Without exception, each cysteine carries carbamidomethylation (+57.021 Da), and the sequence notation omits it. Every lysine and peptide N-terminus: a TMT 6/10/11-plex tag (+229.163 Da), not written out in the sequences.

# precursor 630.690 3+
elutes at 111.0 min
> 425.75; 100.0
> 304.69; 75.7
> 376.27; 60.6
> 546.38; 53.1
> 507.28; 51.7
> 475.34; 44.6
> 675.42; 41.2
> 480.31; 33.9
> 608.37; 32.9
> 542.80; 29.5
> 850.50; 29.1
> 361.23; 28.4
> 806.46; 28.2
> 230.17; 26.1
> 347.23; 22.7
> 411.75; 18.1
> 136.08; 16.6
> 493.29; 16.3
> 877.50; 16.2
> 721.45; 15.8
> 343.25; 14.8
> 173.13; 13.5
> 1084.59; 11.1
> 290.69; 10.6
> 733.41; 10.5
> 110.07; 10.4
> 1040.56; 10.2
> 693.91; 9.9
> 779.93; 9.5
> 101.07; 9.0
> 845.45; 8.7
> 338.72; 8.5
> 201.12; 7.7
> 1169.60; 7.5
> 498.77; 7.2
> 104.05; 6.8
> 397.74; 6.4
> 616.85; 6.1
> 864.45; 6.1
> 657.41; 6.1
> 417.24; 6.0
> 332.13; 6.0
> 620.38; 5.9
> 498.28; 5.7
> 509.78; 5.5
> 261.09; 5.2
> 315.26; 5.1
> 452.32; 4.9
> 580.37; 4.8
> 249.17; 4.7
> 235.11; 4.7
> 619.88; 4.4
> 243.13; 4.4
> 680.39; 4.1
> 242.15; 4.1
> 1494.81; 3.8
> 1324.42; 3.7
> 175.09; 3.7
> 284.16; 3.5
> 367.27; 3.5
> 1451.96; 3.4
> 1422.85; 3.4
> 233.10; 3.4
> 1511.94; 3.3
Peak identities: 101.07 = immonium Q; 104.05 = immonium M; 110.07 = immonium H; 136.08 = immonium Y; 230.17 = cleaved tag; 233.10 = int(ME-CO); 235.11 = int(YA); 242.15 = int(QI); 243.13 = int(IE); 261.09 = int(ME); 304.69 = b(3)²⁺; 315.26 = a(1); 332.13 = int(AME); 343.25 = b(1); 361.23 = b(4)²⁺; 376.27 = y(1); 417.24 = b(5)-NH3²⁺; 425.75 = b(5)²⁺; 452.32 = a(2); 475.34 = y(2); 480.31 = b(2); 498.28 = b(6)-H2O²⁺; 498.77 = b(6)-NH3²⁺; 507.28 = b(6)²⁺; 542.80 = b(7)²⁺; 546.38 = y(3); 580.37 = a(3); 608.37 = b(3); 657.41 = y(4)-H2O; 675.42 = y(4); 721.45 = b(4); 806.46 = y(5); 850.50 = b(5); 877.50 = y(6); 1040.56 = y(7); 1084.59 = b(7); 1169.60 = y(8)
Best match: IHQIEYAMEAVK (confident)
Formula: C80[13C]8H142N18[15N]2O23S | Intensity explained: 80% | Cleavages seen: 11 of 11 | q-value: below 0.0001 | Protein match: Proteasome subunit alpha type-1 (PSMA1, A0ABI7YPY2) | Protein's organism: Felis catus

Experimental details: Origin (species): Felis catus. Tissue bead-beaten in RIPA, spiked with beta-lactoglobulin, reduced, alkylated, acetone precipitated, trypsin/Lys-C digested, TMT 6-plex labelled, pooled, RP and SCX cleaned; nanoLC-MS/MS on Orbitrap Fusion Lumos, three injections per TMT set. Conditions of this sample: material: kidney cortex. The digesting enzyme was trypsin. Which instrument? Orbitrap Fusion Lumos.